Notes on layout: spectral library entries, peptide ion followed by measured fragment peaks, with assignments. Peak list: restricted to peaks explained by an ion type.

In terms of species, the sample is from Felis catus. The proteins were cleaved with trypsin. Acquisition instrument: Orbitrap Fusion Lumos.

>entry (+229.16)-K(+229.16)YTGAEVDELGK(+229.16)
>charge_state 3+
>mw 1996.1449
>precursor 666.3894
102.055 [0.03] E immonium
230.170 [0.44] tag ion
245.076 [0.04] internal DE
294.218 [0.05] b1++
376.275 [0.20] y1
426.272 [0.11] b3++
433.297 [0.69] y2
454.782 [0.11] b4++
490.302 [0.21] b5++
546.380 [0.34] y3
554.823 [1.00] b6++
587.422 [0.07] b1
604.357 [0.27] b7++
660.385 [0.20] precursor-H2O+++
661.870 [0.97] b8++
675.422 [0.31] y4
726.391 [0.60] b9++
782.933 [0.13] b10++
790.448 [0.41] y5
889.517 [0.14] y6
908.555 [0.04] b4
951.596 [0.06] a5
979.589 [0.06] b5
1018.556 [0.09] y7
1089.597 [0.04] y8
1108.639 [0.14] b6
1146.617 [0.05] y9
1247.668 [0.06] y10
1322.732 [0.10] b8
1410.721 [0.06] y11
Confidence: near certain